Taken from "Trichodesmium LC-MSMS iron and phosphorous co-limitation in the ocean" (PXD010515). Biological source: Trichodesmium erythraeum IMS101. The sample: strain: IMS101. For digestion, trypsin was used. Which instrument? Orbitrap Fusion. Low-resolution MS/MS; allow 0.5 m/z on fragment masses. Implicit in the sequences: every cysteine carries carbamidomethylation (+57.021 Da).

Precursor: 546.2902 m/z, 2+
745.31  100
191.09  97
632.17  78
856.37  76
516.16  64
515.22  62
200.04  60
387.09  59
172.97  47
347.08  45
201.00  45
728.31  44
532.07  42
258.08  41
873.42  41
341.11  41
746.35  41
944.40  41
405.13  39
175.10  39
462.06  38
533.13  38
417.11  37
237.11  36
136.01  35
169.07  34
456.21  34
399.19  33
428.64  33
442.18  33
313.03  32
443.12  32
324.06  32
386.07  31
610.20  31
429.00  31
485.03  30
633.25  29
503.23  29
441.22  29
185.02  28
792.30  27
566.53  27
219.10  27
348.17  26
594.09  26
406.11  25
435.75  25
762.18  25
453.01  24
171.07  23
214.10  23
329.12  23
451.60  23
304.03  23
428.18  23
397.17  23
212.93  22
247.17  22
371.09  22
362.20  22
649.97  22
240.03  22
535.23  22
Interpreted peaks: {"191.09": "a2", "219.10": "b2", "329.12": "b3-H2O", "347.08": "b3", "405.13": "y3", "428.18": "y7-H2O 2+", "442.18": "b4-H2O", "533.13": "y4", "632.17": "y5", "633.25": "y5 isotope", "745.31": "y6", "746.35": "y6 isotope", "873.42": "y7", "944.40": "y8"}
Potential peptides: {"FAQLVQEEK": "near certain, 99%"}
Formula: C49H78N12O16
Error: -0.0 ppm
Bonds covered: 6 of 8